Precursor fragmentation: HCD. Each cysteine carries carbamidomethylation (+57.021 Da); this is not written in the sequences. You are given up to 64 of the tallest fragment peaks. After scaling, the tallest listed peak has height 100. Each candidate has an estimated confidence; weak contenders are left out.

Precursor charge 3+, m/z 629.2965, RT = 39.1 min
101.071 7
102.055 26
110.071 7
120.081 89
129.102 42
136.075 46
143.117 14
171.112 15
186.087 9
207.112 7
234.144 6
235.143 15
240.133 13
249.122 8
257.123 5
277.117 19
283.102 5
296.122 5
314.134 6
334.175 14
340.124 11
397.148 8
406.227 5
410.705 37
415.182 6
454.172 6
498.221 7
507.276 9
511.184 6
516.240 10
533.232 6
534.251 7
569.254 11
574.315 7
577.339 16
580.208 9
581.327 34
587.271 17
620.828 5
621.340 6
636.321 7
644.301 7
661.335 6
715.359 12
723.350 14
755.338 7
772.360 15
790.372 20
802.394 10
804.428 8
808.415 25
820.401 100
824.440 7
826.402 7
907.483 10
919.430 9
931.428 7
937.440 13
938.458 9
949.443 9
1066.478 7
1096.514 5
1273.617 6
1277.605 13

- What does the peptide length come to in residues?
  It contains 17 residues.

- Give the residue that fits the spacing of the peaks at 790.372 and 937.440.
  gap=147.068; residue=phenylalanine (F); residue mass=147.068

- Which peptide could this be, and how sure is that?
  EKFEAGQFEPSETTAKS [0.99]

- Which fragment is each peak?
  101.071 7 Imm-Q
102.055 26 a1
110.071 7 none
120.081 89 Imm-F
129.102 42 none
136.075 46 none
143.117 14 none
171.112 15 none
186.087 9 internal-GQ
207.112 7 none
234.144 6 y2
235.143 15 none
240.133 13 b2-18
249.122 8 internal-FE-28
257.123 5 internal-AGQ
277.117 19 internal-FE
283.102 5 none
296.122 5 internal-EPS-18
314.134 6 internal-EPS
334.175 14 none
340.124 11 none
397.148 8 none
406.227 5 y4
410.705 37 y8^2
415.182 6 internal-PSET
454.172 6 none
498.221 7 none
507.276 9 y5
511.184 6 none
516.240 10 b4-18
533.232 6 none
534.251 7 b4
569.254 11 none
574.315 7 none
577.339 16 none
580.208 9 none
581.327 34 none
587.271 17 none
620.828 5 none
621.340 6 none
636.321 7 y6
644.301 7 b6-18
661.335 6 none
715.359 12 none
723.350 14 y7
755.338 7 none
772.360 15 b7-18
790.372 20 b7
802.394 10 y8-18
804.428 8 none
808.415 25 none
820.401 100 y8
824.440 7 none
826.402 7 none
907.483 10 none
919.430 9 b8-18
931.428 7 y9-18
937.440 13 b8
938.458 9 none
949.443 9 y9
1066.478 7 b9
1096.514 5 y10
1273.617 6 none
1277.605 13 none

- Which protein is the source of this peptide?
  Cytochrome c oxidase assembly factor 6 homolog (COA6, Q5JTJ3), residues 109 to 125.

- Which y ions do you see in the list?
  y2, y4, y5, y6, y7, y8, y9 and y10.

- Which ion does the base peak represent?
  The ion y8 gives the peak at m/z 820.401; it corresponds to the last 8 residues (PSETTAKS), charge 1+.

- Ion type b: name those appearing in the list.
  b4, b7, b8 and b9.